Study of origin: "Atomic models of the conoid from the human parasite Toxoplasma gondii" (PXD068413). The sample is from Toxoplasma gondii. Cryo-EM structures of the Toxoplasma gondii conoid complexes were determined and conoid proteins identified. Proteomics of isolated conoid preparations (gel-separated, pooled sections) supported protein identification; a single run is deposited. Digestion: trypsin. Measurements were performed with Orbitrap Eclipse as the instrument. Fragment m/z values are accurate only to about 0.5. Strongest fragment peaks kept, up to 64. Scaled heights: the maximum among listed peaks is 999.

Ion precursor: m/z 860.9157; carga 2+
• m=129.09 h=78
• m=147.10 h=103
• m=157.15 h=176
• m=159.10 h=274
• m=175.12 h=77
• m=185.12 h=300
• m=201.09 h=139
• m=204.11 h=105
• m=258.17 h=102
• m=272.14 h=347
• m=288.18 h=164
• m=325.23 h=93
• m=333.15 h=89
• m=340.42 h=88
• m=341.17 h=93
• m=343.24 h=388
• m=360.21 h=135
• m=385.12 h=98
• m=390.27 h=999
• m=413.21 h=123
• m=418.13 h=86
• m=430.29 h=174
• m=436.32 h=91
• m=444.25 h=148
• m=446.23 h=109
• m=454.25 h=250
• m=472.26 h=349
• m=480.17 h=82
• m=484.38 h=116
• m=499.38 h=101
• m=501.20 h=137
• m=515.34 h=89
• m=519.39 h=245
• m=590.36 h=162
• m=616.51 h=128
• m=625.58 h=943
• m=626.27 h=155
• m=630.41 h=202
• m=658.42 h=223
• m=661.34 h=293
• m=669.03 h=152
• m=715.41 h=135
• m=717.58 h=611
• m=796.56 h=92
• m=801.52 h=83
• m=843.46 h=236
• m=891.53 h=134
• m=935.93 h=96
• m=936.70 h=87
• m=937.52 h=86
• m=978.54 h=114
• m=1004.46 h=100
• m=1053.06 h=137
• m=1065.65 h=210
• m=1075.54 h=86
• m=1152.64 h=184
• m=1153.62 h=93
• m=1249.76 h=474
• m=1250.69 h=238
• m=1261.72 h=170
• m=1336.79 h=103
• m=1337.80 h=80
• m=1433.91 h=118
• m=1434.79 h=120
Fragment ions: y1 = 147.10, y3 = 343.24, y4 = 430.29, y6 = 630.41, y9 = 891.53, y9++ = 446.23, y10 = 978.54, y11 = 1065.65, y12 = 1152.64, y13 = 1249.76, y13++ = 625.58, y14 = 1336.79, y14++ = 669.03, y15 = 1433.91, b2 = 159.10, b3 = 288.18, b4 = 385.12, b5 = 472.26, b11 = 1004.46, y1-H2O = 129.09, y3-H2O = 325.23, y4-NH3 = 413.21, b5-H2O = 454.25, a5 = 444.25, a8 = 715.41, y7 or y15++ = 717.58, y12 isotope = 1153.62, y13 isotope = 1250.69, y14 isotope = 1337.80, y15 isotope = 1434.79
Best match: TGEPSPSSSSSSSLSPVK
How sure: very high
Elemental formula: C70H117N19O31 | Precursor mass error: +0.3 ppm | Explained intensity: 53% | Bond coverage: 13 of 17 | From protein: Lon protease homolog (TGME49_308580, A0A125YZP5) | Protein positions: 756-773 | Measured neutral mass: 1719.817 Da | Residues whose order the peaks leave open: T1-G2, S13-L14, P16-V17